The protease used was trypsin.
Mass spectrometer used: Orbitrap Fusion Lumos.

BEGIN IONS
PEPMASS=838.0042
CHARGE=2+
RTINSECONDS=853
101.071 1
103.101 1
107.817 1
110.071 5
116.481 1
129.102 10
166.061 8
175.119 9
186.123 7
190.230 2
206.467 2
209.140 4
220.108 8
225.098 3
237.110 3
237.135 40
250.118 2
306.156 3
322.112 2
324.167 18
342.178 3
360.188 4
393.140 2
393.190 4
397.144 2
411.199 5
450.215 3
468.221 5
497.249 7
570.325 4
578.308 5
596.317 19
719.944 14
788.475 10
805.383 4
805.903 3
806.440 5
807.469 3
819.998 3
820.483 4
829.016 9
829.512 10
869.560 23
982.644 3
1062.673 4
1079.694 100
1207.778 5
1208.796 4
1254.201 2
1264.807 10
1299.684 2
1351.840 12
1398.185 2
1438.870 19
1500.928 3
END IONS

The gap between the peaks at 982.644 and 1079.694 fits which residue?
The spacing comes out at 97.050. That corresponds to proline (P), residue mass 97.053.

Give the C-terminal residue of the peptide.
R = arginine.

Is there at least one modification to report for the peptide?
No, there is none to report.

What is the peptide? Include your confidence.
VHSSGKPIPASVVLKR - near certain

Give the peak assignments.
y10 at 1079.694 | b2 at 237.135 | y8 at 869.560 | b6 at 596.317 | y14 at 1438.870 | b3 at 324.167 | y14++ at 719.944 | y13 at 1351.840 | y15++ at 788.475 | y12 at 1264.807 | y1 at 175.119 | GK internal at 186.123 | y11 at 1207.778 | b4 at 411.199 | b5 at 468.221 | b6-H2O at 578.308 | imm(H) at 110.071 | a2 at 209.140 | b4-H2O at 393.190 | y10-NH3 at 1062.673 | SSGK internal at 360.188 | HS internal at 225.098 | b3-H2O at 306.156 | b5-H2O at 450.215 | y9 at 982.644